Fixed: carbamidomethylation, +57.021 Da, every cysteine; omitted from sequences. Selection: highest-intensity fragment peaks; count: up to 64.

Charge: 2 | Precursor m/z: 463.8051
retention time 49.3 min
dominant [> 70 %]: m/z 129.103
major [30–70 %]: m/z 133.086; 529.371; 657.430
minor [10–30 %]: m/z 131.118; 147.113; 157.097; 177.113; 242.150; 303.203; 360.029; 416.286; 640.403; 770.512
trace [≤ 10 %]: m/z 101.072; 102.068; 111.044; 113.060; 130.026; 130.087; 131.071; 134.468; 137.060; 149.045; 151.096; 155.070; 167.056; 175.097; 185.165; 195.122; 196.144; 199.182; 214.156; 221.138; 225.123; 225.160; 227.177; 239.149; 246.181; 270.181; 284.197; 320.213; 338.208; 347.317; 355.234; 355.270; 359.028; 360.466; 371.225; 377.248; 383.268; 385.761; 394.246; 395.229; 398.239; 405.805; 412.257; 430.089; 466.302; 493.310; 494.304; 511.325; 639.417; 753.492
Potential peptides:
- GVIQILGVK [0.99]
Modified residues: none
Formula: C43H79N11O11
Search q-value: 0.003
Measured neutral mass: 925.596 Da
Peptide ends: one end was not made by the enzyme
Residues whose order the peaks leave open: G1-V2
Annotated peaks:
* 101.072 = Imm-Q
* 129.103 = a_2+
* 130.087 = y_1-NH3+
* 147.113 = y_1+
* 157.097 = b_2+
* 199.182 = internal IL-CO
* 214.156 = internal IQ-CO
* 227.177 = internal IL
* 242.150 = internal IQ
* 246.181 = y_2+
* 270.181 = b_3+
* 284.197 = internal ILG
* 303.203 = y_3+
* 355.234 = internal IQI
* 377.248 = y_7-NH3++
* 383.268 = internal ILGV
* 385.761 = y_7++
* 398.239 = b_4+
* 412.257 = internal QILG
* 416.286 = y_4+
* 493.310 = b_5-H2O+
* 511.325 = b_5+
* 529.371 = y_5+
* 640.403 = y_6-NH3+
* 657.430 = y_6+
* 753.492 = y_7-NH3+
* 770.512 = y_7+

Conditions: Digestion enzyme: trypsin. The spectra were recorded on Q Exactive HF.